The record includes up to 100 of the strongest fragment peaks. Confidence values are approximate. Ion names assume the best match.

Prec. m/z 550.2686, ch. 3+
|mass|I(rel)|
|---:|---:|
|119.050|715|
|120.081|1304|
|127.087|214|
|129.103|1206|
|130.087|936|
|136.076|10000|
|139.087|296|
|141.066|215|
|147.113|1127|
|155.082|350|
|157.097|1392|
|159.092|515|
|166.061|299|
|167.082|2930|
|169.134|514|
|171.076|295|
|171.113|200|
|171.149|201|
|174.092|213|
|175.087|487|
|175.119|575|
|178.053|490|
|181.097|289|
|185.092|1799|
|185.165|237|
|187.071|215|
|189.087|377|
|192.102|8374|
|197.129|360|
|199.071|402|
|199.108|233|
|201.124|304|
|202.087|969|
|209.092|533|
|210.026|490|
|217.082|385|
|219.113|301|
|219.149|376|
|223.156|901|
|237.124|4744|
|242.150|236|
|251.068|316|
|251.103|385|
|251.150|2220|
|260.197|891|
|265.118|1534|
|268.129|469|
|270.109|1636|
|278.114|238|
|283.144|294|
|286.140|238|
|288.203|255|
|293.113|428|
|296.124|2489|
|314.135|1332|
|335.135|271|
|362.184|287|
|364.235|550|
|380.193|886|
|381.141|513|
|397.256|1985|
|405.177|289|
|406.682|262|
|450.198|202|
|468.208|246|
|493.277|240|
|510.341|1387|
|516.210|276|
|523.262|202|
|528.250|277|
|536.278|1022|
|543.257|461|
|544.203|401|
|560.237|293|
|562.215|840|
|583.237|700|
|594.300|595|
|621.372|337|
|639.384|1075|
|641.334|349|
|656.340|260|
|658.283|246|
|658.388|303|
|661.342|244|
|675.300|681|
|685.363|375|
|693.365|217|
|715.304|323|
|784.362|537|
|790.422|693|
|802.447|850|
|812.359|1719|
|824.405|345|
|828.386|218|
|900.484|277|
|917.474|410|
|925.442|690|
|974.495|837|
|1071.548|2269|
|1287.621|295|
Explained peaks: no ion series assigned
Shortlist: unassigned

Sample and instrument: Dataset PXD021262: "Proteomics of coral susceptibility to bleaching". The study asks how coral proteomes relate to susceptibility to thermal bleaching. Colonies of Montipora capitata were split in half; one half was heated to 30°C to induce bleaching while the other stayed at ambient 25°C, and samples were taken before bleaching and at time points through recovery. Experimental condition: organism: Montipora capitata; material: coral tissue and skeletal matrix. The digesting enzyme was trypsin. Mass spectrometer: Q Exactive. Fragmentation method: HCD.